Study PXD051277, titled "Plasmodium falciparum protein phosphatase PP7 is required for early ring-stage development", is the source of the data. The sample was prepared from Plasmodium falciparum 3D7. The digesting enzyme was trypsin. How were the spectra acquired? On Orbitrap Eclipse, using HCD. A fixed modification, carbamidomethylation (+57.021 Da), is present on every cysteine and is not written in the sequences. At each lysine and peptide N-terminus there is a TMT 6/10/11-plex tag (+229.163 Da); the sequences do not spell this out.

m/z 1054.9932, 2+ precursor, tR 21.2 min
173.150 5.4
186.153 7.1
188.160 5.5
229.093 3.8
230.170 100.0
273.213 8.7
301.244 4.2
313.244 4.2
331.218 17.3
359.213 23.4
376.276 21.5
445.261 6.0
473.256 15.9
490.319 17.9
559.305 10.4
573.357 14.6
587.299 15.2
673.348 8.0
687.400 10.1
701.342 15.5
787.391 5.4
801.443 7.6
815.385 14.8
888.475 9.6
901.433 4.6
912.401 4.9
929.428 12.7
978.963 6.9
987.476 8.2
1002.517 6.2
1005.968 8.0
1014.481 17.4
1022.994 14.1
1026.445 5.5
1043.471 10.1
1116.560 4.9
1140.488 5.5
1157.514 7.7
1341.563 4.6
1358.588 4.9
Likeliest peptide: ENNNNNNNSNNM(+15.99)NK
Confidence: 99%
Modified residues: oxidation on M12; Chemical formula: C75[13C]8H135N27[15N]2O33S; Monoisotopic mass: 2107.9707 Da; Precursor mass error: +0.5 ppm; Share of listed intensity explained: 84%; Bonds covered: 11 of 13; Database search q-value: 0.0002; Protein: Uncharacterized protein (PF3D7_1014900, Q8IJP6); Residues: 1804-1817; Precursor neutral mass: 2107.972 Da; Residues the ladder does not order: S9-N10, N11-M12
Assignments:
- y1+, 376.276
- y2+, 490.319
- b1+, 359.213
- b2+, 473.256
- b3+, 587.299
- b4+, 701.342
- b5+, 815.385
- b6+, 929.428
- b7+, 1043.471
- b8+, 1157.514
- b10+, 1358.588
- y3-CH4SO+, 573.357
- y4-CH4SO+, 687.400
- y5-CH4SO+, 801.443
- y6-CH4SO+, 888.475
- y7-CH4SO+, 1002.517
- y8-CH4SO+, 1116.560
- b6-NH3+, 912.401
- b7-NH3+, 1026.445
- b8-NH3+, 1140.488
- b10-NH3+, 1341.563
- a1+, 331.218
- a2+, 445.261
- a3+, 559.305
- a4+, 673.348
- a5+, 787.391
- a6+, 901.433
- precursor-CH4SO++, 1022.994
- NN internal, 229.093
- cleaved tag, 230.170